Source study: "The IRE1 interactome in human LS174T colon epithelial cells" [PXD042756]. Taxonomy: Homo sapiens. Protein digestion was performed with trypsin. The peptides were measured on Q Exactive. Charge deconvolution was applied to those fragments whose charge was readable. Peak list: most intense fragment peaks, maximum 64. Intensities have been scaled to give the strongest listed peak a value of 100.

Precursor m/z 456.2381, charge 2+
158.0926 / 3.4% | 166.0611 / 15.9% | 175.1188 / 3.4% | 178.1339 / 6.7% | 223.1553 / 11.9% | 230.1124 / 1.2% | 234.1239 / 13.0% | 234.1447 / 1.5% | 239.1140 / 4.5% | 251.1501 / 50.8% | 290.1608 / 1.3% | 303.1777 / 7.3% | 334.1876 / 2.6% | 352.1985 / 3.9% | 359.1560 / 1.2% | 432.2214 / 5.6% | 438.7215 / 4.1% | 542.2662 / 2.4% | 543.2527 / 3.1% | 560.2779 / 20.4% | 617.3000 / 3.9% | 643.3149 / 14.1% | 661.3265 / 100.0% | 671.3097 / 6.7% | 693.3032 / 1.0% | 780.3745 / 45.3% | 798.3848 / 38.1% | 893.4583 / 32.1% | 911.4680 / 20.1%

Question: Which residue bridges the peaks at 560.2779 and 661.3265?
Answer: The step is 101.0486; threonine (T) has residue mass 101.0477 and matches it.

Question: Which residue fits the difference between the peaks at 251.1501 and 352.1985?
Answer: The observed gap, 101.0484, agrees with the residue mass of threonine (T), 101.0477.

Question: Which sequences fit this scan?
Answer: LHTQEAGR
How sure: firm

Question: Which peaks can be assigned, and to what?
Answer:
158.0926 → y1-NH3
175.1188 → y1
223.1553 → a2
230.1124 → int(TQ)
239.1140 → int(HT)
251.1501 → b2
303.1777 → y3
334.1876 → b3-H2O
352.1985 → b3
359.1560 → int(TQE)
432.2214 → y4
542.2662 → y5-H2O
543.2527 → y5-NH3
560.2779 → y5
643.3149 → y6-H2O
661.3265 → y6
780.3745 → y7-H2O
798.3848 → y7
911.4680 → parent